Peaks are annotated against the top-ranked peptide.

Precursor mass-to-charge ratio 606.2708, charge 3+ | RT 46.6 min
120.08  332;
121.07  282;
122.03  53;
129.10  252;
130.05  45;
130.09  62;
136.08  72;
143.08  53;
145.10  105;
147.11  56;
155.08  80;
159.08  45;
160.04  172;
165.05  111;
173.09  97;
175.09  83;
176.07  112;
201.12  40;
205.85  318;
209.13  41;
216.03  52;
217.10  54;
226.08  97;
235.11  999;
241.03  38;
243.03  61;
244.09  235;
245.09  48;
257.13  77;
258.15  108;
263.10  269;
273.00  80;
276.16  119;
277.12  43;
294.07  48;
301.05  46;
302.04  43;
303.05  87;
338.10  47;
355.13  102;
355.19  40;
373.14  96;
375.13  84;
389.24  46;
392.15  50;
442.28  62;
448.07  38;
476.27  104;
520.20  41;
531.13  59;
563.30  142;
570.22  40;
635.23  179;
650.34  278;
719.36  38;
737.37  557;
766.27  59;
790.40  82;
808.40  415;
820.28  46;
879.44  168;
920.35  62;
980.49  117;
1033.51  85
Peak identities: immonium F at 120.08 | y1-H2O at 129.10 | y1-NH3 at 130.09 | int. AA at 143.08 | int. AT-CO at 145.10 | y1 at 147.11 | int. AT-H2O at 155.08 | int. AS at 159.08 | int. AT at 173.09 | int. SL at 201.12 | int. EN-H2O at 226.08 | a2 at 235.11 | int. EN at 244.09 | b2-H2O at 245.09 | y2-H2O at 258.15 | b2 at 263.10 | y2 at 276.16 | int. FE at 277.12 | int. ENE-H2O at 355.13 | int. ENE at 373.14 | int. NEM at 375.13 | y3 at 389.24 | b3 at 392.15 | y4 at 476.27 | int. FENE at 520.20 | y5 at 563.30 | b5 at 635.23 | y6 at 650.34 | y7-H2O at 719.36 | y7 at 737.37 | b6 at 766.27 | y8-H2O at 790.40 | y8 at 808.40 | b7-NH3 at 820.28 | y9 at 879.44 | b8-H2O at 920.35 | y10 at 980.49 | y11-H2O at 1033.51
Interpretation: DFENEMATAASSSSLEK [99%]
Formula: C74H117N19O32S
Precursor mass error: +4.0 ppm
Share of listed intensity explained: 73%
Neutral mass: 1815.791 Da
Specificity: one end was not made by the enzyme

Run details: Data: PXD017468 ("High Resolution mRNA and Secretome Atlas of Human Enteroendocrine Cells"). This sample is of Homo sapiens origin. The sample: material: organoid conditioned medium; treatment: forskolin; dose: 10 µM; time: 24 h secretion after 5 days differentiation; extract: 10 kDa filtrate, endogenous peptides. For digestion, trypsin was used. Measured on Q Exactive HF (HCD).